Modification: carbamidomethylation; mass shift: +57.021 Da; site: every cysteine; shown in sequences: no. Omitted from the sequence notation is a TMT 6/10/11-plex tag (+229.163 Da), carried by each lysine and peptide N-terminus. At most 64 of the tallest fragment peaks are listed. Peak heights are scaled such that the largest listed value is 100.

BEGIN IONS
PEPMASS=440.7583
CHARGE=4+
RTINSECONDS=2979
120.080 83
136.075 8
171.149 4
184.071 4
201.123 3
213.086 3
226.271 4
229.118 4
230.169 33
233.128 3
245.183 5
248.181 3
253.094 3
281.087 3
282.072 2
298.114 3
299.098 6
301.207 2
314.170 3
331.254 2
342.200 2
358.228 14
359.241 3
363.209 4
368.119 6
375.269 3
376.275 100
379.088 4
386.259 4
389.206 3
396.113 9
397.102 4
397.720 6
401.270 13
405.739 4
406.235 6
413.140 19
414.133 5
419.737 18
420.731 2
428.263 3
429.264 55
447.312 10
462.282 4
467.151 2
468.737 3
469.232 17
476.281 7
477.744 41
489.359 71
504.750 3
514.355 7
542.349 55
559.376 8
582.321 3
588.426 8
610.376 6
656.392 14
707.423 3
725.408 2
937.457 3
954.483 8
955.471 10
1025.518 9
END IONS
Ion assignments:
376.275 y1
489.359 y2
245.183 y2++
588.426 y3
301.207 b1
358.228 b2
429.264 b3
542.349 b4
656.392 b5
725.408 b6
954.483 b8
1025.518 b9
937.457 b8-NH3
401.270 a3
514.355 a4
184.071 int. NS(-h2o)
281.087 int. S(-h2o)ND-H2O
298.114 int. NS(-h2o)N
299.098 int. S(-h2o)ND
413.140 int. NS(-h2o)ND
120.080 imm F
230.169 tag ion
Peptide call: AGALNS(-h2o)NDAFVLK
Certainty: 85%
Other possibilities: AGALNSND(-h2o)AFVLK 5%
Same sequence; the site is what is uncertain.
Modified residues: dehydration on S6 | Calculated mass: 1759.0034 Da | Error: +0.4 ppm | Explained intensity: 68% | Backbone bonds with an ion: 11 of 12 | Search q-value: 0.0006 | Precursor neutral mass: 1759.004 Da | Order taken from the database: N7-D8

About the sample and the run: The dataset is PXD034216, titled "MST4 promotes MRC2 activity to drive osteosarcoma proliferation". organism=Homo sapiens. Conditions of this sample: strain: SaOS-2; material: osteosarcoma cells; tmt mix: MST4 overexpression and empty vector control, three replicates each. Digestion enzyme: trypsin. Acquisition details: instrument Orbitrap Fusion, fragmentation HCD.